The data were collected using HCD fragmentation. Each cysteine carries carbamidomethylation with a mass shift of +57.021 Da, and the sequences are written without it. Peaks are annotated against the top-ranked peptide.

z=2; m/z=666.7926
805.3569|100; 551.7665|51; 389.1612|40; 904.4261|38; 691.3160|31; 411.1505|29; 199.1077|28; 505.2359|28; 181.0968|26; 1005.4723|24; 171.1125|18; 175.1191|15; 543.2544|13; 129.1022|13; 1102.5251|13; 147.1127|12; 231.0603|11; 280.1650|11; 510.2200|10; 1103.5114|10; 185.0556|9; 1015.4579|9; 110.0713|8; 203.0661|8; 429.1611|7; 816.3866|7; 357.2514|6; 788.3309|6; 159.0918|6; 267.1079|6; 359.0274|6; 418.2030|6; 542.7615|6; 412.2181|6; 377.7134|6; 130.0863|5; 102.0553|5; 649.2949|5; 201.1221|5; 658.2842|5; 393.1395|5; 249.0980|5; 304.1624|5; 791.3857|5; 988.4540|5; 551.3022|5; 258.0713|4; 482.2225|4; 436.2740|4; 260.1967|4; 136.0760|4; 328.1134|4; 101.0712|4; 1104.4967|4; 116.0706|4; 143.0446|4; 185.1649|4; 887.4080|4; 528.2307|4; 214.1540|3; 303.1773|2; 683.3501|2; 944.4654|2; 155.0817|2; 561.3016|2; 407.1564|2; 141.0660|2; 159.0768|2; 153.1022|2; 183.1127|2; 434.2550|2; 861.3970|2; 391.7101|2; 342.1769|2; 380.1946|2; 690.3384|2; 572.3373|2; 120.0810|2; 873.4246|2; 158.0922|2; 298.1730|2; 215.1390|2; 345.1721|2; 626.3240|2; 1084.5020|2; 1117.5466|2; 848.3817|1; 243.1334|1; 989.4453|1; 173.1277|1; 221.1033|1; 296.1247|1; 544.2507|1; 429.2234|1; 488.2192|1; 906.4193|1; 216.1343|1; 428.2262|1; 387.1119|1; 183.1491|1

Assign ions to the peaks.
y1 +R	175.1191
y2 +E	304.1624
y3 +N	418.2030
y4 +S	505.2359
y5 +W	691.3160
y6 +N	805.3569
y7 +V	904.4261
y8 +T	1005.4723
y9 +P	1102.5251
y9^2	551.7665
b2 +DD	231.0603
b3 +P	328.1134
b4 +T	429.1611
b5 +V	528.2307
y1-NH3	158.0922
y6-NH3	788.3309
y7-NH3	887.4080
y8-NH3	988.4540
y9-H2O^2	542.7615
y9-NH3^2	543.2544
b4-H2O	411.1505
b5-H2O	510.2200
a2	203.0661
p-NH3^2	658.2842
int PT-CO	171.1125
int TV-CO	173.1277
int PT-H2O	181.0968
int TV-H2O	183.1127
int PT	199.1077
int TV	201.1221
int PTV-H2O	280.1650
int PTV	298.1730
int PTVN	412.2181
E immonium	102.0553
W immonium	159.0918

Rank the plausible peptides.
1. DDPTVNWSNER (0.99)

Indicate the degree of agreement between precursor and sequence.
The deviation from the calculated m/z of 666.7944 is -2.7 ppm.

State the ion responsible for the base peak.
m/z 805.3569 represents y6, namely the last 6 residues (NWSNER), charge 1+.

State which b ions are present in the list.
b2, b3, b4 and b5.

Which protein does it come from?
Eukaryotic peptide chain release factor GTP-binding subunit ERF3A (GSPT1, P15170), residues 223 to 233.